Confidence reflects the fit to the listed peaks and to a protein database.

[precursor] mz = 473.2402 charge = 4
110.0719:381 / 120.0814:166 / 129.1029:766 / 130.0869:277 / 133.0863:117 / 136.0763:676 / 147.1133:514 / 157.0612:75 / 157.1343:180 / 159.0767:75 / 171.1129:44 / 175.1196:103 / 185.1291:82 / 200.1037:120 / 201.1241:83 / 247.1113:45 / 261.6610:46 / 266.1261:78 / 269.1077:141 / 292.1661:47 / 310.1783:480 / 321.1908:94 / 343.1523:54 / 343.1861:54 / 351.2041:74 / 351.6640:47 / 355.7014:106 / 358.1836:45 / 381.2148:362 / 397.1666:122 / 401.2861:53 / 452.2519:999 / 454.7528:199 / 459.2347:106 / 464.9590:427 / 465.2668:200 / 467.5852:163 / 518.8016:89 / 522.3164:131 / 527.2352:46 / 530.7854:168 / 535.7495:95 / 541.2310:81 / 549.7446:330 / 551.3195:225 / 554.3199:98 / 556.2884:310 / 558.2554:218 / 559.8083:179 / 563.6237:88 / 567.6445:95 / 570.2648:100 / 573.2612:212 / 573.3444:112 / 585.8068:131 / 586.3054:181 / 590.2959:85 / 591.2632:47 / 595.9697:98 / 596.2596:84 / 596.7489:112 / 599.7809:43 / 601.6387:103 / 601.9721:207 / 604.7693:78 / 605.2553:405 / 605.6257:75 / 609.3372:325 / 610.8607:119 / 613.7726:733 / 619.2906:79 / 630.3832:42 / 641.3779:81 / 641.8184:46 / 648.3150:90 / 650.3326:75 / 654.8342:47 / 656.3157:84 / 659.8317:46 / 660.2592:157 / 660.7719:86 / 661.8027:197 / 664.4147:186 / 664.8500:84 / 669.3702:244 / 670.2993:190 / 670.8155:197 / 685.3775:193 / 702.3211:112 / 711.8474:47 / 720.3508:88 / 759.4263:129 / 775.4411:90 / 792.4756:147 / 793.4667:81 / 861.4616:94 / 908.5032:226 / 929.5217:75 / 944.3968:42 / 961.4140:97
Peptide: [Carbamyl]-ASRTNEQMHQLVAAYK 99%
Chemical formula: C79H128N26O26S; Precursor mass error: +5.4 ppm; Explained intensity: 53%; Source protein: Annexin A6 (ANXA6, P08133); Residues: 120-135; Measured neutral mass: 1888.932 Da; Order not fixed by the main ion series: A1-S2, N5-E6
Peak assignments: imm(H) (110.0719); y1-H2O (129.1029); y1-NH3 (130.0869); imm(Y) (136.0763); y1 (147.1133); VA internal (171.1129); HQ internal (266.1261); MH internal (269.1077); y2-H2O (292.1661); y2 (310.1783); b6-NH3^2 (343.1523); b6^2 (351.6640); b3 (358.1836); y3 (381.2148); QMH internal (397.1666); y4 (452.2519); b4 (459.2347); y8^2 (465.2668); y9^2 (530.7854); b9-NH3^2 (541.2310); b9^2 (549.7446); y5 (551.3195); y14^3 (563.6237); y10-NH3^2 (586.3054); b10-H2O^2 (604.7693); b10-NH3^2 (605.2553); b10^2 (613.7726); y11-H2O^2 (650.3326); b11-NH3^2 (661.8027); y6 (664.4147); b6 (702.3211); y7-NH3 (775.4411); y7 (792.4756); y8 (929.5217); b8-NH3 (944.3968); b8 (961.4140)

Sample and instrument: organism=Homo sapiens. Fragmentation | HCD.